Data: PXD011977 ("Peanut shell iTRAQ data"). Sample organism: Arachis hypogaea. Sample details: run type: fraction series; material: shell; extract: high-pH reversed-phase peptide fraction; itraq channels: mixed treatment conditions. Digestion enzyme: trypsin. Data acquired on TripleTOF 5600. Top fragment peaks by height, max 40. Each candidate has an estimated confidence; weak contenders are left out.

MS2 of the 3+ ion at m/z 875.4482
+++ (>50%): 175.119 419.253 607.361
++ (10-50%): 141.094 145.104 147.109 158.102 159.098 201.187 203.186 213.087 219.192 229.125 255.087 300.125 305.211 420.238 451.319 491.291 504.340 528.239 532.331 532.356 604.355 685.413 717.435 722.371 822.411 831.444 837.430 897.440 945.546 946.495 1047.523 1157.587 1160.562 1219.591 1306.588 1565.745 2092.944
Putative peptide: [iTRAQ8plex]-NLPSDIDEISGWRDDLFTAR
Chance of being right: 0.90
Formula: C108[13C]7H178N31[15N]O38; Residues whose order the peaks leave open: P3-D5, I6-D7, E8-D14, L16-A19
Peak identities: 175.119 = y1; 229.125 = y2-NH3; 305.211 = whole tag; 419.253 = b1; 504.340 = a2; 532.331 = b2; 607.361 = y5; 722.371 = y6; 831.444 = b5; 897.440 = y15^2+; 1219.591 = y10-NH3; 1306.588 = y11-NH3; 1565.745 = y13; 2092.944 = y18